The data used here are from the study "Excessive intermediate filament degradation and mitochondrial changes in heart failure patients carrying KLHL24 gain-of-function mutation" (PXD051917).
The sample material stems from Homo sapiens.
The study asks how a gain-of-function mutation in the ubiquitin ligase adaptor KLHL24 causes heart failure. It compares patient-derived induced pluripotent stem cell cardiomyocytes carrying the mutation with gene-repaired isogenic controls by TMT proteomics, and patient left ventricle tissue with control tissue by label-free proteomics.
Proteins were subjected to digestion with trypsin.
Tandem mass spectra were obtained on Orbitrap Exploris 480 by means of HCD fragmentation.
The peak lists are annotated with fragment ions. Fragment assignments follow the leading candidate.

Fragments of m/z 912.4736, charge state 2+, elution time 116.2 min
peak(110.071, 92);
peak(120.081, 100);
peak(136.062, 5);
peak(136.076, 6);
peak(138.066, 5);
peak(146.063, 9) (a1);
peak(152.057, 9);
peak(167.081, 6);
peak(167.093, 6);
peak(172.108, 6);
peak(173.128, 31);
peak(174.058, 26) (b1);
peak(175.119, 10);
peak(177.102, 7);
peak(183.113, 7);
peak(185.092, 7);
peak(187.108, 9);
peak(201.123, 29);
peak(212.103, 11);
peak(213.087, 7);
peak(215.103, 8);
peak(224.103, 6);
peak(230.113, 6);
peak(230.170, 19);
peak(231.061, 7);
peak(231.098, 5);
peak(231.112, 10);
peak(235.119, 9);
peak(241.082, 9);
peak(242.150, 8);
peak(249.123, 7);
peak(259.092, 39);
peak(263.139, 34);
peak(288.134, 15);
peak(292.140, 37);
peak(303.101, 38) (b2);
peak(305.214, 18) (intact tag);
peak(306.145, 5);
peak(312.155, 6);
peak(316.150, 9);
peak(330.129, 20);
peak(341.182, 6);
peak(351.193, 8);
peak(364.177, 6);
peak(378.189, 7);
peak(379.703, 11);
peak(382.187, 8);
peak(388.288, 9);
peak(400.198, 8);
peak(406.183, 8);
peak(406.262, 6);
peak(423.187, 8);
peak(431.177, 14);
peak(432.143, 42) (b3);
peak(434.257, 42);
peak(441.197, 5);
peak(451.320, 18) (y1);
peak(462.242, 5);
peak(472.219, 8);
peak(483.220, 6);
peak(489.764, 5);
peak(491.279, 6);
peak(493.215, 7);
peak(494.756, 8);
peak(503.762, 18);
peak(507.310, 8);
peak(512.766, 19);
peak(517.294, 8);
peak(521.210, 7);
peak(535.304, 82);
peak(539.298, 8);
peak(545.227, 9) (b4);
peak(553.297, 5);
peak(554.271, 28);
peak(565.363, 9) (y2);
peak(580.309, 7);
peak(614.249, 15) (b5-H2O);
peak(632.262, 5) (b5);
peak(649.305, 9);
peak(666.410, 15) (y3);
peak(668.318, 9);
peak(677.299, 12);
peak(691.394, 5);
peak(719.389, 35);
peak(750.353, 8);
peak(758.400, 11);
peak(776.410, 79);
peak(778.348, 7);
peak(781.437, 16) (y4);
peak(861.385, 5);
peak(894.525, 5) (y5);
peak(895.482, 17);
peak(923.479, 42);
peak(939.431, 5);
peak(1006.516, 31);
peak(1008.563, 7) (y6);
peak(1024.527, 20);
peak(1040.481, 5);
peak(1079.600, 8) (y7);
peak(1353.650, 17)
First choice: [+42.0106]-MEEISLANLDTNK[+304.2071] (fairly high)
PTMs: acetylation on the N-terminus and a TMTpro tag on K13
Molecular formula: C71[13C]7H131N17[15N]2O28S
Error: +1.1 ppm
Intensity explained: 15%
Bond coverage: 12 of 12
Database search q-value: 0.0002
Source protein: Ataxin-7-like protein 3B (ATXN7L3B, Q96GX2)
Species: Homo sapiens
Measured neutral mass: 1822.933 Da
Residues the ladder does not order: none